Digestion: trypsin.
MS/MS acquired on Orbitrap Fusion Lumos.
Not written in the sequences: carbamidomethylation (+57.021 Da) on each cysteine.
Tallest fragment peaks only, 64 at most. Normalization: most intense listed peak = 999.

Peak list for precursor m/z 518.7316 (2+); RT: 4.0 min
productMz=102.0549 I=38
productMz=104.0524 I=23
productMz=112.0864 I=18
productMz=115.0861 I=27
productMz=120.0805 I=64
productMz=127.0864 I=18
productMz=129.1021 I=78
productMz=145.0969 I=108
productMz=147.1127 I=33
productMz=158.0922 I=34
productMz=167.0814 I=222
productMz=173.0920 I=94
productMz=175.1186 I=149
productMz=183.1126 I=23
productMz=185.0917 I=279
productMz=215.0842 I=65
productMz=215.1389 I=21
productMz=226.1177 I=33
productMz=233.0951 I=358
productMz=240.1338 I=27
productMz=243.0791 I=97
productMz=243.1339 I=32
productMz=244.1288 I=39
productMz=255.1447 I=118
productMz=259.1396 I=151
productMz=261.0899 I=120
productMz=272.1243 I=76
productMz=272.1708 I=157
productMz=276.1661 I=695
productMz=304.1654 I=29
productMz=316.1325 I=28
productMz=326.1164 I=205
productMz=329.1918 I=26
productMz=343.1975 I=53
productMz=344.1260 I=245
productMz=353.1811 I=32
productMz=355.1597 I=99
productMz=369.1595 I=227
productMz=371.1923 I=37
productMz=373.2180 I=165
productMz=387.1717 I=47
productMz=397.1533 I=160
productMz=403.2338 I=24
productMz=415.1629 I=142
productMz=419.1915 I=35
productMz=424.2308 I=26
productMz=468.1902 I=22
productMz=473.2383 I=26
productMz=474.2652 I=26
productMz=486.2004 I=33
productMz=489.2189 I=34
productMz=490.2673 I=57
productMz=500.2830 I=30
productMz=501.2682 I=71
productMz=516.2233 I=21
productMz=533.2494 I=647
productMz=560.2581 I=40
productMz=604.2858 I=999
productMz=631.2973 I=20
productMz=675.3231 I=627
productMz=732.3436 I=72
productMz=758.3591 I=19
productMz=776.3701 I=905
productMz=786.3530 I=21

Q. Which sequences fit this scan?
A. EMTAACTPR - high

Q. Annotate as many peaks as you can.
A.
604.2858 → y_5+
776.3701 → y_7+
533.2494 → y_4+
675.3231 → y_6+
233.0951 → a_2+
344.1260 → b_3-H2O+
373.2180 → y_3+
272.1708 → y_2+
175.1186 → y_1+
415.1629 → b_4-H2O+
261.0899 → b_2+
255.1447 → y_2-NH3+
145.0969 → internal-TA-CO
243.0791 → b_2-H2O+
173.0920 → internal-TA
244.1288 → internal-TAA
102.0549 → a_1+
158.0922 → y_1-NH3+
486.2004 → b_5-H2O+
226.1177 → internal-TAA-H2O
104.0524 → imm. M
516.2233 → y_4-NH3+
758.3591 → y_7-H2O+
112.0864 → imm. R-NH3

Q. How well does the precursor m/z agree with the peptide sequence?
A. The deviation from the calculated m/z of 518.7312 is +0.9 ppm.